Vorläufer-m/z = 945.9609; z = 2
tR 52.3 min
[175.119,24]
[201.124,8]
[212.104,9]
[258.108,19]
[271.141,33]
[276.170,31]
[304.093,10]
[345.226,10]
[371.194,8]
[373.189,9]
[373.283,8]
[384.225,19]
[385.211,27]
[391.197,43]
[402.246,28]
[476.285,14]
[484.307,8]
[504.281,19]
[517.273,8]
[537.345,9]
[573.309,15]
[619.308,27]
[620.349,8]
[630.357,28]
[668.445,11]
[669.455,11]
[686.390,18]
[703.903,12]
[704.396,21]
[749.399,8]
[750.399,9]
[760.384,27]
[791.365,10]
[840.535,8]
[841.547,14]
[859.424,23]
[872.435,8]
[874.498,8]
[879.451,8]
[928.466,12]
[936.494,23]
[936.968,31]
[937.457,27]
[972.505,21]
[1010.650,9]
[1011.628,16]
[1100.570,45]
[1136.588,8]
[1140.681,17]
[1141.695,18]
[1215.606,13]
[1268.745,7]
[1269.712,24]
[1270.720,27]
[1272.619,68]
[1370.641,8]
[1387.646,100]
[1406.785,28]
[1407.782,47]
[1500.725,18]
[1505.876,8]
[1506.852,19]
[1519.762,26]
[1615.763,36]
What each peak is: 175.119 y1+; 276.170 b2+; 373.189 b3-H2O+; 391.197 b3+; 402.246 y3+; 476.285 a4+; 504.281 b4+; 517.273 y4+; 619.308 b5+; 630.357 y5+; 791.365 b7+; 859.424 y7+; 872.435 y16++; 936.968 precursor-H2O++; 937.457 precursor-NH3++; 972.505 y8+; 1100.570 y10+; 1215.606 y11+; 1272.619 y12+; 1387.646 y13+; 1500.725 y14+; 1615.763 y15+
Best hit: FKDIN(+0.98)GDGAINDLDQVR
Estimated probability: 99%
Other candidates: none close
Formula: C80H127N23O30; Precursor mass error: -2.5 ppm; Share of listed intensity explained: 50%; Backbone bonds with an ion: 13 of 16; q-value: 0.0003; Precursor neutral mass: 1889.907 Da; Order not shown by the fragments: G8-A9, N11-D12, Q15-V16

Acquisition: The sample derives from Maribacter sp. MAR_2009_72. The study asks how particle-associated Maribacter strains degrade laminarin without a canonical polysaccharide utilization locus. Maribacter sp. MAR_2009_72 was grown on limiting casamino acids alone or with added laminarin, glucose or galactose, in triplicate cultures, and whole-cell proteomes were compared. Conditions of this sample: strain: MAR_2009_72 (DSM 29384); material: cells; medium: HaHa_100V with 0.3 g/L casamino acids; treatment: galactose; dose: 2 g/L; time: harvest at OD600 0.25. Proteolytic enzyme: trypsin. The instrument was Q Exactive HF, and the fragmentation method was HCD.